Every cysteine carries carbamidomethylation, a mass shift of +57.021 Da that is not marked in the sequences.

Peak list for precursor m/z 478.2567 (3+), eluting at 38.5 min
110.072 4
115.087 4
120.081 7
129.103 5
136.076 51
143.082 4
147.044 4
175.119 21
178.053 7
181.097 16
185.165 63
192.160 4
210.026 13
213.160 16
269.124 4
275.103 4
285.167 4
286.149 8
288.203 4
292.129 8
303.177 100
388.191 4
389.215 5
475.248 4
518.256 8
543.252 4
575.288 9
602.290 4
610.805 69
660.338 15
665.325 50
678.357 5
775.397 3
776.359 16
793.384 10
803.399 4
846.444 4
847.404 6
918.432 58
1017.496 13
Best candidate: LVAAERDFIDQR (99%)
PTMs: none; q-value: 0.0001; Precursor neutral mass: 1431.748 Da
Ions assigned:
175.119	y1
303.177	y2
678.357	y5
793.384	y6
475.248	y7++
575.288	y9++
610.805	y10++
660.338	y11++
213.160	b2
285.167	y2-H2O
286.149	y2-NH3
776.359	y6-NH3
388.191	y6-H2O++
602.290	y10-NH3++
185.165	a2
115.087	internal AA-CO
143.082	internal AA
120.081	imm. F

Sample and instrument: For digestion, trypsin was used. MS2 spectra: HCD, acquired on Q Exactive.